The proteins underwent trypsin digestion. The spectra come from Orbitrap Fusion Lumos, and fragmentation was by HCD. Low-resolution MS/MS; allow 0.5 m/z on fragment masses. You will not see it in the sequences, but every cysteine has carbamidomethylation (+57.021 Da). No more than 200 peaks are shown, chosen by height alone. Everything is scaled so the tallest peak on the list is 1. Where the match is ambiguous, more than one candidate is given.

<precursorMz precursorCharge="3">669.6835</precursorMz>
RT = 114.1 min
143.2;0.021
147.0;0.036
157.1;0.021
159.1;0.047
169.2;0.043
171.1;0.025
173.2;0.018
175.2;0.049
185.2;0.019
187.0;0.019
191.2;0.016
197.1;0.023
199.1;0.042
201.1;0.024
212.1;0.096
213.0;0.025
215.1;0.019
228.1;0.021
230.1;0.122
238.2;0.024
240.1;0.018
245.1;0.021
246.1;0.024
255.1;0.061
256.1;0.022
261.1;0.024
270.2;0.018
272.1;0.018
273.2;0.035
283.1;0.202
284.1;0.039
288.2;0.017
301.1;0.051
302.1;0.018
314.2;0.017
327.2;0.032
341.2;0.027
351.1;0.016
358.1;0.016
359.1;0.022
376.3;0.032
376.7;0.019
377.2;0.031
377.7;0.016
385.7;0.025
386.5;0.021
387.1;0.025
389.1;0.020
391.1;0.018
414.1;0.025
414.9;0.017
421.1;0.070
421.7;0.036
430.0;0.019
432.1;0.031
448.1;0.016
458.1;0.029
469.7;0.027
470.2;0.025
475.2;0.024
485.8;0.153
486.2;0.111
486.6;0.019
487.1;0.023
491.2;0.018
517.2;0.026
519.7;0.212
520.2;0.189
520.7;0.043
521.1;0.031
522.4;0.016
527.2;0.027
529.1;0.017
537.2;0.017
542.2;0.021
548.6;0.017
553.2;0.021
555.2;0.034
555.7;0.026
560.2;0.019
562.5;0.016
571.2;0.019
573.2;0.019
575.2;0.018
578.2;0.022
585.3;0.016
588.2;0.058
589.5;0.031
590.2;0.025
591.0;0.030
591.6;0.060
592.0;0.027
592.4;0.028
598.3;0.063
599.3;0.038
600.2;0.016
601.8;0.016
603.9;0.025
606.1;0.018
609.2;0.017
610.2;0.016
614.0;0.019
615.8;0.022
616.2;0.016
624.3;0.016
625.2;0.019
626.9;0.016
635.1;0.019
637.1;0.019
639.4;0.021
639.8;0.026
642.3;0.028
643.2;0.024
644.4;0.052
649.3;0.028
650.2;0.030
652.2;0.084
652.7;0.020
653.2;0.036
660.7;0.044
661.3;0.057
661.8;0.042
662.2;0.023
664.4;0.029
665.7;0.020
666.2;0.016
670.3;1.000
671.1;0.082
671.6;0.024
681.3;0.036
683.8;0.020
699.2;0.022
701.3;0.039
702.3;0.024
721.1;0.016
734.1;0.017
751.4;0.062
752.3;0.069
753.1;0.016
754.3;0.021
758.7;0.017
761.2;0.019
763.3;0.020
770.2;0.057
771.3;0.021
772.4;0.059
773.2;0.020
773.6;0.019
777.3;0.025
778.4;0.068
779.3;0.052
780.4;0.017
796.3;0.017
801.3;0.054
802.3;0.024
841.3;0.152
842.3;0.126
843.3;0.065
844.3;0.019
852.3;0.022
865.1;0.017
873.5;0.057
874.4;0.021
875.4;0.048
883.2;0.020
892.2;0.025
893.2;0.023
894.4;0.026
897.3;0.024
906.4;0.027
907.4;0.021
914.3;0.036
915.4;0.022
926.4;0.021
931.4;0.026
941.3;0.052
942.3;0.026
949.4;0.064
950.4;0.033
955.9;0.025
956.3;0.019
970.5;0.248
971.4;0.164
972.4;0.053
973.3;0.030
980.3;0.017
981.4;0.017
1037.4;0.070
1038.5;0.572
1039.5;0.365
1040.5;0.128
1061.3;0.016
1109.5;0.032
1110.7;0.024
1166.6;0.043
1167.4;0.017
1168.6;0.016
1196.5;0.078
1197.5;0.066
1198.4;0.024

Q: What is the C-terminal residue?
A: It is arginine (R).

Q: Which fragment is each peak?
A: y1 at 175.2, y4 at 517.2, y5 at 588.2, y7 at 772.4, y8 at 873.5, y9 at 970.5, y9^2 at 485.8, y11 at 1166.6, b2 at 327.2, b3 at 414.1, b4 at 527.2, b5 at 598.3, b7 at 770.2, b8 at 841.3, b8^2 at 421.1, b10 at 1037.4, b10^2 at 519.7, b7-H2O at 752.3, b7-H2O iso1 at 753.1, b7 iso1 at 771.3, y8 iso1 at 874.4, y9 iso1 at 971.4, y11 iso1 at 1167.4

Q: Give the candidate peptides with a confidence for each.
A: (ac)-M(ox)HSLATAAPVPTALAQVDR
Estimated confidence: firm

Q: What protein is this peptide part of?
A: CCR4-NOT transcription complex subunit 9 (Cnot9, Q9JKY0), residues 1 to 19.